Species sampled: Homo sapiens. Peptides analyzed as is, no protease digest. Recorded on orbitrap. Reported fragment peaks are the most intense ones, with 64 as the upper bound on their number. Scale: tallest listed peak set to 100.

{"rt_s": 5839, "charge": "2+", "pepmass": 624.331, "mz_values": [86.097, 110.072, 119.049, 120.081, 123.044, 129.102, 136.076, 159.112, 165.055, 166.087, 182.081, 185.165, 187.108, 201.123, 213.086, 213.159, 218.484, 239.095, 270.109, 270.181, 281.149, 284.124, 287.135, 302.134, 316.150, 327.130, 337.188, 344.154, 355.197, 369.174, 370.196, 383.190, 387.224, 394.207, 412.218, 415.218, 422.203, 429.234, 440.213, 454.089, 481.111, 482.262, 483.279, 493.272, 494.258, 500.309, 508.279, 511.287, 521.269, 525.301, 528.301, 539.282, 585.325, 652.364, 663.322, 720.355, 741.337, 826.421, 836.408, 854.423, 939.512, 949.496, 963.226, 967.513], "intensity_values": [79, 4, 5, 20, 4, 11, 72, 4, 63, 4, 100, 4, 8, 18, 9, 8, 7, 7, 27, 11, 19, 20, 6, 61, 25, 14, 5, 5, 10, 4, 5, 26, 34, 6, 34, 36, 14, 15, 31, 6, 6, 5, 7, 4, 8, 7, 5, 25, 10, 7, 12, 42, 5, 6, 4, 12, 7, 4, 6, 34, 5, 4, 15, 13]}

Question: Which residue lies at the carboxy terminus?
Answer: Tyrosine, Y.

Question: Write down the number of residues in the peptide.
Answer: Length: 12 residues.

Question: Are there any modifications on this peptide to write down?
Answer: Modifications to report: none.

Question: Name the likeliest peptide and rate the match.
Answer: VSDIIGPDGLVY
Estimated confidence: 0.99

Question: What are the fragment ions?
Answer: 86.097 -> L/I immonium, 136.076 -> Y immonium, 159.112 -> a2, 182.081 -> y1, 185.165 -> LV-CO internal, 187.108 -> b2, 213.086 -> PD internal, 213.159 -> LV internal, 270.109 -> GPD internal, 270.181 -> GLV internal, 281.149 -> y2, 284.124 -> b3-H2O, 302.134 -> b3, 316.150 -> SDI internal, 327.130 -> GPDG internal, 383.190 -> IGPD internal, 387.224 -> a4, 415.218 -> b4, 429.234 -> SDII internal, 482.262 -> PDGLV internal, 500.309 -> a5, 528.301 -> b5, 585.325 -> b6, 720.355 -> y7, 836.408 -> b9-H2O, 854.423 -> b9, 939.512 -> a10, 949.496 -> b10-H2O, 967.513 -> b10

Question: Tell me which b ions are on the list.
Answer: b2, b3, b4, b5, b6, b9 and b10.